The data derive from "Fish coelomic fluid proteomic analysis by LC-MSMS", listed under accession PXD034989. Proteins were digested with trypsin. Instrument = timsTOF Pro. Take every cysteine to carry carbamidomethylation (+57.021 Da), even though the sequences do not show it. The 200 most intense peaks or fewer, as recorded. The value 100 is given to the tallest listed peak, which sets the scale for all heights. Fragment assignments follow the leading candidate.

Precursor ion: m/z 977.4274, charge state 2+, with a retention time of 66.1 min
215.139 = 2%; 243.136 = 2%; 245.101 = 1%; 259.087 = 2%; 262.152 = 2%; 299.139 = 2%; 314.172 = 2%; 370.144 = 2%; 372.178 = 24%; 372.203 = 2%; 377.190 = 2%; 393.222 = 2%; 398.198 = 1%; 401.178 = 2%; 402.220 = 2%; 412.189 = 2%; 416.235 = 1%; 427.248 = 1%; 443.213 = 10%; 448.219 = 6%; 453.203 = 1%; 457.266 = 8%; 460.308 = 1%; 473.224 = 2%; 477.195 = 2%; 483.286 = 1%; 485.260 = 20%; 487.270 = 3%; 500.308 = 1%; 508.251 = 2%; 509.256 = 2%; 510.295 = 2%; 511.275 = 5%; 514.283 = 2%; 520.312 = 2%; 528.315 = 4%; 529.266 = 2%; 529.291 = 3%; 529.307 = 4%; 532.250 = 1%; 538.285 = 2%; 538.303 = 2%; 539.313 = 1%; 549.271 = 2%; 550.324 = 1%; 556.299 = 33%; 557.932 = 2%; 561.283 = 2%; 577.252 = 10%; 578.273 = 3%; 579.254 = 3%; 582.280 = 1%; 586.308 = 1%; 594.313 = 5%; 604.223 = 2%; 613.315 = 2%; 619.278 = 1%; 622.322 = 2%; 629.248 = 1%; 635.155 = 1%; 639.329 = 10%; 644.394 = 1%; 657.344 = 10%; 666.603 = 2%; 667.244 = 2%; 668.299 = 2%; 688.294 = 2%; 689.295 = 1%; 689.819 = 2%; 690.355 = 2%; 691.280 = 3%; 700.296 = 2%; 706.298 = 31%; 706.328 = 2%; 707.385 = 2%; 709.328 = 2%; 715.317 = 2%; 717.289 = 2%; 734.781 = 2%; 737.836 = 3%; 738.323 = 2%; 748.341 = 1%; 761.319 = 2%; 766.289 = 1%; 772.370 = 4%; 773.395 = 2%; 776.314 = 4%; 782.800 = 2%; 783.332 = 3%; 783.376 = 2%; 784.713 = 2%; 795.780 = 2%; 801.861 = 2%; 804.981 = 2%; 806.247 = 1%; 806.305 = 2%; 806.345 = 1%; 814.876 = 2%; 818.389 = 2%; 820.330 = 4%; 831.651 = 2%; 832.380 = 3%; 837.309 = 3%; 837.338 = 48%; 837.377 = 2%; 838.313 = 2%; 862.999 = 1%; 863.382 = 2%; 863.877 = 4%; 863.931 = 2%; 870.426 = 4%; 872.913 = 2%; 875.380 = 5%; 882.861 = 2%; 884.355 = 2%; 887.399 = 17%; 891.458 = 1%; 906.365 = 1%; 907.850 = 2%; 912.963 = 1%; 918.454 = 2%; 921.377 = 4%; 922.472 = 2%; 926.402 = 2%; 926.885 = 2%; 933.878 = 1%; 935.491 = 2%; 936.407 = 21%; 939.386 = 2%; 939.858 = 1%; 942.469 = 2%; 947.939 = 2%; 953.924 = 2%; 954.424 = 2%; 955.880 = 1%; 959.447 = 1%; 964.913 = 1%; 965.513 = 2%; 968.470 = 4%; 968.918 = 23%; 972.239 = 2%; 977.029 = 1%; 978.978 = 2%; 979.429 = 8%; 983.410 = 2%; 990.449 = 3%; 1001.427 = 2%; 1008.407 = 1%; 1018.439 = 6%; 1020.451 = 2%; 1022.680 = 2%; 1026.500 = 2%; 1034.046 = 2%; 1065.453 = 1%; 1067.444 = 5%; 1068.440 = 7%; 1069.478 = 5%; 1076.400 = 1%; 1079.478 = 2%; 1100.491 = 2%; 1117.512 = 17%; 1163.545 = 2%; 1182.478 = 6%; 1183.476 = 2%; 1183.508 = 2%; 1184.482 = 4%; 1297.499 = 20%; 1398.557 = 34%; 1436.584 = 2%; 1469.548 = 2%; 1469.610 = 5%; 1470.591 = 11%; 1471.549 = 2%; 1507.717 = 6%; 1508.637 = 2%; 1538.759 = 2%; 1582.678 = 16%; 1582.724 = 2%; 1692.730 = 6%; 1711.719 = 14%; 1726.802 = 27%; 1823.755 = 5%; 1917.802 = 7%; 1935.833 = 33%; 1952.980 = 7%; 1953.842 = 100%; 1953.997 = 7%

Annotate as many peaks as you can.
262.152 (y2 +SR) | 448.219 (y4 +AD) | 577.252 (y5 +E) | 706.298 (y6 +E) | 837.338 (y7 +M) | 936.407 (y8 +V) | 1067.444 (y9 +M) | 1182.478 (y10 +D) | 1297.499 (y11 +D) | 1398.557 (y12 +T) | 1469.610 (y13 +A) | 1582.678 (y14 +L) | 1711.719 (y15 +E) | 243.136 (b2 +LE) | 372.178 (b3 +E) | 485.260 (b4 +L) | 556.299 (b5 +A) | 657.344 (b6 +T) | 772.370 (b7 +D) | 887.399 (b8 +D) | 1018.439 (b9 +M) | 1117.512 (b10 +V) | 1692.730 (b15) | 688.294 (y6-H2O) | 820.330 (y7-NH3) | 783.332 (y14-NH3^2) | 1823.755 (y16-NH3) | 538.285 (b5-H2O) | 639.329 (b6-H2O) | 215.139 (a2) | 457.266 (a4) | 990.449 (a9) | 968.918 (precursor-NH3^2) | 1953.842 (precursor) | 314.172 (ELA internal) | 443.213 (EELA internal) | 1183.476 (y10 13C)

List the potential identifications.
LEELATDDMVMEEADSR (confidence 99%)

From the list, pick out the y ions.
y2, y4, y5, y6, y7, y8, y9, y10, y11, y12, y13, y14 and y15.

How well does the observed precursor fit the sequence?
Theoretical m/z = 977.4244, thus error = +3.0 ppm.

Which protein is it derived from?
ZP domain-containing protein (LOC116066630, A0A8C9YCV3, Sander lucioperca), residues 582 to 598.

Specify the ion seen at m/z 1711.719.
The m/z 1711.719 peak is y15, meaning the last 15 residues (ELATDDMVMEEADSR), charge 1+.